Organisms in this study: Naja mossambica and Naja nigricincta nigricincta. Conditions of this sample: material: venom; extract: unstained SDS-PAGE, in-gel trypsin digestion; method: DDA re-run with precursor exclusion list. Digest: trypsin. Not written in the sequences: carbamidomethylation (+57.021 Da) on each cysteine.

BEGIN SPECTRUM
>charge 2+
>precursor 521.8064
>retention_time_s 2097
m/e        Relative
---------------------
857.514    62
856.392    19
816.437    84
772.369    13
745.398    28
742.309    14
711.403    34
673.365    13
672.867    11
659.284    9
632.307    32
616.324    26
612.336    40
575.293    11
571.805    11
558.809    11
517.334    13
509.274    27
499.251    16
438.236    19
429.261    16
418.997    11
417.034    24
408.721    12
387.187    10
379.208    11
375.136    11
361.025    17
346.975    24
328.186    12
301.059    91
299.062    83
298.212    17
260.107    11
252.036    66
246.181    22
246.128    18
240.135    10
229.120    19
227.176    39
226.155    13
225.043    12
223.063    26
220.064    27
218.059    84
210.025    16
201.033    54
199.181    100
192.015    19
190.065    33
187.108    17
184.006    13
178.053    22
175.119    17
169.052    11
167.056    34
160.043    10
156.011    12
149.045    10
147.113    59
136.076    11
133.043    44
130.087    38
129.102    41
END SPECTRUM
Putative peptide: IIALGHSGFK (very high, 99%)
PTMs: none
Precursor error: +1.1 ppm
Explained intensity: 26%
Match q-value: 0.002
Order not fixed by the main ion series: L4-G5, S7-F9
Annotation:
129.102	y1-H2O
130.087	y1-NH3
147.113	y1
199.181	a2
227.176	b2
298.212	b3
379.208	internal ALGH
408.721	y8++
438.236	y4
575.293	y5
745.398	y7
816.437	y8